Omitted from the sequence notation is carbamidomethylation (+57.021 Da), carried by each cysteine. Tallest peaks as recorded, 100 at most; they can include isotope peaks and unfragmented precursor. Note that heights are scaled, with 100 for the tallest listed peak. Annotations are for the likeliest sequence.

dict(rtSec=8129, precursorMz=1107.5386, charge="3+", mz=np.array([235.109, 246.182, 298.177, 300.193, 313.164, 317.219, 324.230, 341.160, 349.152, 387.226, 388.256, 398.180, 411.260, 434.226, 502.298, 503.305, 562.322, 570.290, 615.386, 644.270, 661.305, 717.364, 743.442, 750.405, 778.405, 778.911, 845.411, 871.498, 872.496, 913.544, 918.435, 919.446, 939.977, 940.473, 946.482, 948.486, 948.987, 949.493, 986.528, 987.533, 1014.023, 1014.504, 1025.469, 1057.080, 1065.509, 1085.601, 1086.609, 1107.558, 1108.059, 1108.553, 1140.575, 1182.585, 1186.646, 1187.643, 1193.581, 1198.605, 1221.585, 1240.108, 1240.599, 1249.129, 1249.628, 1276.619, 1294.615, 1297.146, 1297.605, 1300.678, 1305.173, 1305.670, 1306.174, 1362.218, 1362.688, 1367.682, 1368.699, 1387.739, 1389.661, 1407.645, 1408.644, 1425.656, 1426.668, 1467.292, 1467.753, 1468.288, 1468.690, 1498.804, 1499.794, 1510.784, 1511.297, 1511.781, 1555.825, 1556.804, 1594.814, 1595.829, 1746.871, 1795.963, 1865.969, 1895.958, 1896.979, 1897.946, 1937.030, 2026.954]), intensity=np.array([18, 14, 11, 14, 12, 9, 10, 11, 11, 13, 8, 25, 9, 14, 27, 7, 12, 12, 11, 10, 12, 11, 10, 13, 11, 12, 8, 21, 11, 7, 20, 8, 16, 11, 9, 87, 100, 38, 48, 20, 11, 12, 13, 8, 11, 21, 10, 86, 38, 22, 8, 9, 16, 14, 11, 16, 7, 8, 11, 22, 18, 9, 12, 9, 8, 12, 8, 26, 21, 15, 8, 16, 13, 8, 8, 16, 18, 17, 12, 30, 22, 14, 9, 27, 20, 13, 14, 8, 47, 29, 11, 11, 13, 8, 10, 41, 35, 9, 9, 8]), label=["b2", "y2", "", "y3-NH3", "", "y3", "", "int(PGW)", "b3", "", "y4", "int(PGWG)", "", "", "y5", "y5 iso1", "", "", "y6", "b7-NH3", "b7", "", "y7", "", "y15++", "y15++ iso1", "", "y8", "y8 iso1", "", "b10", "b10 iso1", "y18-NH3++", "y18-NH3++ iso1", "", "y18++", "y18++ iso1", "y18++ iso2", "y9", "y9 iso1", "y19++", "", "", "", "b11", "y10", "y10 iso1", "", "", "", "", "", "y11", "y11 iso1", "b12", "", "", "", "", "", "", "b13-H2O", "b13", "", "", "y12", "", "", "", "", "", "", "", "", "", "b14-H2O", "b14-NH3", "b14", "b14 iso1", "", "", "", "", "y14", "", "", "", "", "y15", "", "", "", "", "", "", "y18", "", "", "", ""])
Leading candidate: AYNPSGASGLFQTMPGWGPTNTVDQQINAAVK
Confidence in the match: 0.99
Mods: none
Chemical formula: C146H222N40O47S
Monoisotopic mass: 3319.5932 Da
Precursor error: +0.2 ppm
Backbone bonds with an ion: 21 of 31
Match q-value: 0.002
Cleavage: one end was not made by the enzyme

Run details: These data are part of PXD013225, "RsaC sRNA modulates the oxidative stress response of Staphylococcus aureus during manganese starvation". Source organism: Staphylococcus aureus. Experimental condition: material: cytoplasmic proteins; method: label-free nanoLC-MS/MS. Digestion: trypsin.